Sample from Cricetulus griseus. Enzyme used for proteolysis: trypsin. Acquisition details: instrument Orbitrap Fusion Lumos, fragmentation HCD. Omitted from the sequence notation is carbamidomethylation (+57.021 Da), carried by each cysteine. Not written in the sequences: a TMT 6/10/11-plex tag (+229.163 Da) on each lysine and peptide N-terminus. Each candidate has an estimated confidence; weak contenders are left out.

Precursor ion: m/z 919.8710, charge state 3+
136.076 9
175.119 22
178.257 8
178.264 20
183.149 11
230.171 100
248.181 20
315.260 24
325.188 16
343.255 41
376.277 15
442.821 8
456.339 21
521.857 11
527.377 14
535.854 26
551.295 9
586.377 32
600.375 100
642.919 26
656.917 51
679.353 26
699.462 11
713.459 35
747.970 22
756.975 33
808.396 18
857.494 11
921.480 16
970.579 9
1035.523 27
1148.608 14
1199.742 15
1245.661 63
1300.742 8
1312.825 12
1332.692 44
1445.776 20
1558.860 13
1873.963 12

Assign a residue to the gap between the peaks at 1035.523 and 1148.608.
Subtraction gives 113.085, which matches the residue mass of leucine or isoleucine (L/I) (113.084).

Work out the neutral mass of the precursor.
2756.591 Da, i.e. (m/z − 1.00728) × 3.

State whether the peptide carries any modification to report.
Modifications to report: none.

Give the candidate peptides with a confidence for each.
IIAKGEELLSPLNLEQAAYAR (confident, 99%)

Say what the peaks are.
* 136.08 = imm(Y)
* 175.12 = y1
* 230.17 = tag ion
* 315.26 = a1
* 325.19 = internal PLN
* 343.26 = b1
* 442.82 = b4^2
* 456.34 = b2
* 527.38 = b3
* 535.85 = b6^2
* 551.30 = y5
* 600.38 = b7^2
* 656.92 = b8^2
* 679.35 = y6
* 713.46 = b9^2
* 747.97 = b10-18^2
* 756.98 = b10^2
* 808.40 = y7
* 921.48 = y8
* 1035.52 = y9
* 1148.61 = y10
* 1199.74 = b7
* 1245.66 = y11
* 1312.83 = b8
* 1332.69 = y12
* 1445.78 = y13
* 1558.86 = y14
* 1873.96 = y17

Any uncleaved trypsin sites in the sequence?
1 found, after K4.

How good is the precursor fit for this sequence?
With a calculated m/z of 919.8687, the error comes to +2.5 ppm.

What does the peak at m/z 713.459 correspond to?
What appears at m/z 713.459 is b9^2, namely the first 9 residues (IIAKGEELL), charge 2+.